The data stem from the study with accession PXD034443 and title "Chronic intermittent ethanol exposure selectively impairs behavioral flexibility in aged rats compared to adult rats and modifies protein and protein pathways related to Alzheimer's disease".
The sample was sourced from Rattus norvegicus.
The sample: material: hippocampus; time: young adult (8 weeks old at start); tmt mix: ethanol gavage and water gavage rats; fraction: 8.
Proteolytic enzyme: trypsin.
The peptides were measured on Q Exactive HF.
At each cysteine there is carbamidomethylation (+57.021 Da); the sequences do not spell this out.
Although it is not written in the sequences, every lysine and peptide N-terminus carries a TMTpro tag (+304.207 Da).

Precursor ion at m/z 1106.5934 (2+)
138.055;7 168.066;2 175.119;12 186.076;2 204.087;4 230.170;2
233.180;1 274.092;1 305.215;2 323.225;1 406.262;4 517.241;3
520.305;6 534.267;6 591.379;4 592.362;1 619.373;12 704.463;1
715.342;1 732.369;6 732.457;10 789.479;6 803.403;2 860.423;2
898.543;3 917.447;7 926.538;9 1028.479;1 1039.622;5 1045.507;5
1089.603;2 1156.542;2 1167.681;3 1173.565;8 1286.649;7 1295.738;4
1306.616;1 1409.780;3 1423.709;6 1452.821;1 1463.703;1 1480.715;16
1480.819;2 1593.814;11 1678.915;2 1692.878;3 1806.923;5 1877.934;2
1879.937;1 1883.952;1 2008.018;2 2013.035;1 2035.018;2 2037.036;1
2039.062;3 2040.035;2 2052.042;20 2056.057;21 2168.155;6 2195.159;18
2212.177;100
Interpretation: TNVLGHLQQGGAPTPFDR
Confidence in the match: very high
Modified residues: only the fixed ones | Precursor error: +0.1 ppm | Share of listed intensity explained: 73% | Protein match: ATP-dependent 6-phosphofructokinase, liver type (Pfkl, P30835) | Protein's organism: Rattus norvegicus | Observed mass: 2211.172 Da | Residues the ladder does not order: P13-T14, P15-D17
Peak annotations:
- 175.119: y1
- 305.215: intact tag
- 406.262: b1
- 517.241: y4-17
- 520.305: b2
- 534.267: y4
- 591.379: a3
- 619.373: b3
- 704.463: a4
- 715.342: y6-17
- 732.369: y6
- 732.457: b4
- 789.479: b5
- 803.403: y7
- 860.423: y8
- 898.543: a6
- 917.447: y9
- 926.538: b6
- 1028.479: y10-17
- 1039.622: b7
- 1045.507: y10
- 1156.542: y11-17
- 1167.681: b8
- 1173.565: y11
- 1286.649: y12
- 1295.738: b9
- 1409.780: b11
- 1423.709: y13
- 1452.821: a12
- 1463.703: y14-17
- 1480.715: y14
- 1480.819: b12
- 1593.814: y15
- 1678.915: b14
- 1692.878: y16
- 1806.923: y17
- 2212.177: precursor